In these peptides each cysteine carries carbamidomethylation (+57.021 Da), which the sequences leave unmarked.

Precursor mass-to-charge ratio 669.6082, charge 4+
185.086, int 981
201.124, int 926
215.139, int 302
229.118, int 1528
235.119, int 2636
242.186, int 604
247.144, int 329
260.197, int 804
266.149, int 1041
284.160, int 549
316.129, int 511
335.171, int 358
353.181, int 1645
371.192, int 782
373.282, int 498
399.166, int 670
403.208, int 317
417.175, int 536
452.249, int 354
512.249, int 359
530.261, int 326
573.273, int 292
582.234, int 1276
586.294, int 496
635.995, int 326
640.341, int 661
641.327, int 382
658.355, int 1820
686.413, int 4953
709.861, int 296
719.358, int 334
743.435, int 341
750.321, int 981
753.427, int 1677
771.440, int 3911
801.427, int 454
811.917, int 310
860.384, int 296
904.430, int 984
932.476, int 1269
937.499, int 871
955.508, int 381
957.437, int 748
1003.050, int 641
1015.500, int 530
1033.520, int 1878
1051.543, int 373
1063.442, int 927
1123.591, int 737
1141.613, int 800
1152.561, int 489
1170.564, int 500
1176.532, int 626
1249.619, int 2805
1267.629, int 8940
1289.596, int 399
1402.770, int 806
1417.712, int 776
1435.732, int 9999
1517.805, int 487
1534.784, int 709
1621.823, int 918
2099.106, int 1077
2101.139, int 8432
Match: IKWETIPSVSVPAPHTMDPSELLK
Est. probability: 99%
Other candidates: none close
Modified residues: none | Elemental formula: C122H195N29O36S | Theoretical neutral mass: 2674.4040 Da | Species: Sordaria macrospora | Measured neutral mass: 2674.404 Da | Residues the ladder does not order: I1-K2, W3-T5, P7-S8, P12-A13, P19-E21, L23-K24
Ion assignments:
185.086, int 981 <?>
201.124, int 926 <?>
215.139, int 302 <int(TI)>
229.118, int 1528 <?>
235.119, int 2636 <int(PH)>
242.186, int 604 <b2>
247.144, int 329 <?>
260.197, int 804 <y2>
266.149, int 1041 <int(PAP)>
284.160, int 549 <int(PSV)>
316.129, int 511 <int(WE)>
335.171, int 358 <?>
353.181, int 1645 <?>
371.192, int 782 <int(PSVS)>
373.282, int 498 <y3>
399.166, int 670 <int(WET-H2O)>
403.208, int 317 <int(PAPH)>
417.175, int 536 <int(WET)>
452.249, int 354 <?>
512.249, int 359 <?>
530.261, int 326 <int(WETI)>
573.273, int 292 <?>
582.234, int 1276 <int(PHTMD)>
586.294, int 496 <?>
635.995, int 326 <?>
640.341, int 661 <b5-H2O>
641.327, int 382 <b5-NH3>
658.355, int 1820 <b5>
686.413, int 4953 <y6>
709.861, int 296 <y13-NH3^2+>
719.358, int 334 <?>
743.435, int 341 <?>
750.321, int 981 <?>
753.427, int 1677 <b14^2+>
771.440, int 3911 <b6>
801.427, int 454 <y7>
811.917, int 310 <?>
860.384, int 296 <?>
904.430, int 984 <?>
932.476, int 1269 <y8>
937.499, int 871 <b8-H2O>
955.508, int 381 <b8>
957.437, int 748 <?>
1003.050, int 641 <?>
1015.500, int 530 <y9-H2O>
1033.520, int 1878 <y9>
1051.543, int 373 <y20-NH3^2+>
1063.442, int 927 <?>
1123.591, int 737 <?>
1141.613, int 800 <b10>
1152.561, int 489 <y10-H2O>
1170.564, int 500 <y10>
1176.532, int 626 <?>
1249.619, int 2805 <y11-H2O>
1267.629, int 8940 <y11>
1289.596, int 399 <?>
1402.770, int 806 <?>
1417.712, int 776 <y13-H2O>
1435.732, int 9999 <y13>
1517.805, int 487 <?>
1534.784, int 709 <y14>
1621.823, int 918 <y15>
2099.106, int 1077 <?>
2101.139, int 8432 <y20-H2O>

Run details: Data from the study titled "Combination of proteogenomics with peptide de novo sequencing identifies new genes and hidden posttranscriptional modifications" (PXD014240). The material is from Sordaria macrospora. Conditions of this sample: strain: R19027 (wild type); genotype: wild type; genome: PRJNA391581; material: mycelium; time: 7 days; medium: BMM liquid medium; method: trypsin digestion, pH 8. Digestion enzyme: trypsin.